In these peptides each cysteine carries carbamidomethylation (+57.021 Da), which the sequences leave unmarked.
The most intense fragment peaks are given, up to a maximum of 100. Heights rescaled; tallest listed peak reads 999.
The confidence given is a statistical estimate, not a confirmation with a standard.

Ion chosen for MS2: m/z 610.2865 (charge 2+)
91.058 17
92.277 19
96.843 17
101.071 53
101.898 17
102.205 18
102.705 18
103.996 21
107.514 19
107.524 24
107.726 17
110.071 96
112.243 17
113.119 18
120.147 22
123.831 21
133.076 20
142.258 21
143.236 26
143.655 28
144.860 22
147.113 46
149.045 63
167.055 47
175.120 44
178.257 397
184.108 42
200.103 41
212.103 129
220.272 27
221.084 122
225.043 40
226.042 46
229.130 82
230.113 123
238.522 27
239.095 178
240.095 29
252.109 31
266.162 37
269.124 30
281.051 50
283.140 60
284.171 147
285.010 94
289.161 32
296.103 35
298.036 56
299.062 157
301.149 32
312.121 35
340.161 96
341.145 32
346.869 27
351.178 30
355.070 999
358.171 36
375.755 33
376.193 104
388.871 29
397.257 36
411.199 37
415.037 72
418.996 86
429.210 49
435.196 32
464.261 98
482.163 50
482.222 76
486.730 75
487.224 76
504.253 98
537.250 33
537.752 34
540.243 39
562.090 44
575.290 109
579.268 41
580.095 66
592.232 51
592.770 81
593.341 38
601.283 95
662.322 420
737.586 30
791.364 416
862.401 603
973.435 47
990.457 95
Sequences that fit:
- AGTQAESAQSNR - 0.99
Elemental formula: C46H78N18O21; Calculated monoisotopic mass: 1218.5589 Da; Precursor mass error: -0.4 ppm; Intensity explained: 41%; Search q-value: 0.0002; Precursor neutral mass: 1218.558 Da; Order not shown by the fragments: A1-T3
Marked peaks:
862.401: y8
662.322: y6
791.364: y7
212.103: b3-H2O
230.113: b3
575.290: y5
376.193: y3
504.253: y4
340.161: b4-H2O
601.283: precursor-H2O++
990.457: y9
487.224: y4-NH3
486.730: y9-H2O++
283.140: int(TQA-H2O)
101.071: a2
429.210: b5
973.435: y9-NH3
175.120: y1
540.243: b6-H2O
411.199: b5-H2O
358.171: b4
537.752: y10-H2O++ 13C
537.250: y10-H2O++
341.145: b4-NH3
289.161: y2
301.149: int(TQA)

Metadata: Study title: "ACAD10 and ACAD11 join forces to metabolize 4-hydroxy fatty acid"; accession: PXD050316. The sample is from Homo sapiens. Experimental condition: material: cell lysate affinity pull-down; extract: anti-HA pull-down. Protease used: trypsin. Instrument: Orbitrap Fusion Lumos, HCD.